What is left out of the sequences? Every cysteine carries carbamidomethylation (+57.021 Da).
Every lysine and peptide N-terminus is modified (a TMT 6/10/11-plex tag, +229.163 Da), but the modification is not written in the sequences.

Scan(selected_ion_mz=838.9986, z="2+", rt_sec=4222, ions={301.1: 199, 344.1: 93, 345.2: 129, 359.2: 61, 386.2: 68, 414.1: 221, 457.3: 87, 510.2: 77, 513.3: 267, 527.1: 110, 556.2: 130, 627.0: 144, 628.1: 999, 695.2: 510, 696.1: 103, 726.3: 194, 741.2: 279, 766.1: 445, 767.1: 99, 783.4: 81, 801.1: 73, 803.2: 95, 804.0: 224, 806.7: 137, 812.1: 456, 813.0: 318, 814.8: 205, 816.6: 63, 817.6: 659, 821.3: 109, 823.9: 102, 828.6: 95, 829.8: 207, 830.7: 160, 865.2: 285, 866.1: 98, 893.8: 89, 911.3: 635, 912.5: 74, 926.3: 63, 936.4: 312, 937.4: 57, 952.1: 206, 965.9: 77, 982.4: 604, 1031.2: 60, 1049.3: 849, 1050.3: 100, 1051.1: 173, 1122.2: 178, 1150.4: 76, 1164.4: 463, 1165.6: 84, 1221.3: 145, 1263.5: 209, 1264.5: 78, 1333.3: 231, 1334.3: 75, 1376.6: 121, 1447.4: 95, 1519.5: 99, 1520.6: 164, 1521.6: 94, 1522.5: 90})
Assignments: y3 (359.2); y5 (527.1); y7 (695.2); y8 (766.1); y9 (865.2); y10 (936.4); y11 (1049.3); y12 (1164.4); y13 (1263.5); y14 (1376.6); b1 (301.1); b2 (414.1); b3 (513.3); b4 (628.1); b5 (741.2); b6 (812.1); b7 (911.3); b8 (982.4); b10 (1150.4); y5-NH3 (510.2); y11-H2O (1031.2); a2 (386.2); parent-H2O(2+) (829.8); y7 13C (696.1); y8 13C (767.1); y9 13C (866.1); b7 13C (912.5); y10 13C (937.4); y11 13C (1050.3); y12 13C (1165.6); y13 13C (1264.5)
Peptide: ALVDLAVAPAPAPSR (99%)
PTMs: only the fixed ones
Formula: C73[13C]4H130N19[15N]O21
Error: +0.1 ppm
Intensity explained: 63%
Observed mass: 1675.983 Da
Order taken from the database: P9-A10, P11-A12, P13-R15

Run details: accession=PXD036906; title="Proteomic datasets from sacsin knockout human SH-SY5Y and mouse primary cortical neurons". Species sampled: Mus musculus. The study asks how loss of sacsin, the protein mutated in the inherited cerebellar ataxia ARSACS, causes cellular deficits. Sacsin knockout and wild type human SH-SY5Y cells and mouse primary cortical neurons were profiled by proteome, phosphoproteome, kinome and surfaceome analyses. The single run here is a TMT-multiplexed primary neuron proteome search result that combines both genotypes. enzyme=trypsin. Fragmentation by CID. MS2 resolution: low (0.5 m/z tolerance).